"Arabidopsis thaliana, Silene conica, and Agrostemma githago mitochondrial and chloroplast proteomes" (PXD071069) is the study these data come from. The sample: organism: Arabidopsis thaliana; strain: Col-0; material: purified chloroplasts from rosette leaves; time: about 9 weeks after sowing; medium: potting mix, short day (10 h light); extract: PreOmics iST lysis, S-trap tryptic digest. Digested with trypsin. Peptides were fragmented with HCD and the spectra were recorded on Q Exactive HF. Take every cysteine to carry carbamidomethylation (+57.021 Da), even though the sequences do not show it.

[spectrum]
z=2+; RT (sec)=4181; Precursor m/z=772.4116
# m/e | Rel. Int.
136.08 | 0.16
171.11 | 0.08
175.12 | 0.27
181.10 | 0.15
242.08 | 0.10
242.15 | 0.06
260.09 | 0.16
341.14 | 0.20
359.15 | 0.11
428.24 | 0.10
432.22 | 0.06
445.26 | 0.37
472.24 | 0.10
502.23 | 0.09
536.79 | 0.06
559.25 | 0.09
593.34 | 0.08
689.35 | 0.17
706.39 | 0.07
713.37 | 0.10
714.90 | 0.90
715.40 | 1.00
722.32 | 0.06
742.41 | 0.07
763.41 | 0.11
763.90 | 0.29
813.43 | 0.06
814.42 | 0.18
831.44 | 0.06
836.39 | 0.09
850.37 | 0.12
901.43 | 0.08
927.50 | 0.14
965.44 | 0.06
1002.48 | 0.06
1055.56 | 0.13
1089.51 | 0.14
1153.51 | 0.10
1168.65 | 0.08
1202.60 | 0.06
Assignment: DGSVLQLTAVDNRR
Confidence: 98%
Modifications: none
Formula: C63H110N22O23
Stretches of unproven order: G2-S3, Q6-L7, T8-D11, N12-R13
Ions assigned:
171.11 → internal AV
175.12 → y1
242.08 → b3-H2O
242.15 → internal LQ
260.09 → b3
341.14 → b4-H2O
359.15 → b4
428.24 → y3-NH3
445.26 → y3
472.24 → b5
536.79 → y9^2+
593.34 → y10^2+
706.39 → y13-NH3^2+
714.90 → y13^2+
715.40 → y13^2+ isotope
763.41 → prec-H2O^2+
763.90 → prec-NH3^2+
813.43 → y7-H2O
831.44 → y7
927.50 → y8-NH3
1055.56 → y9-NH3
1168.65 → y10-NH3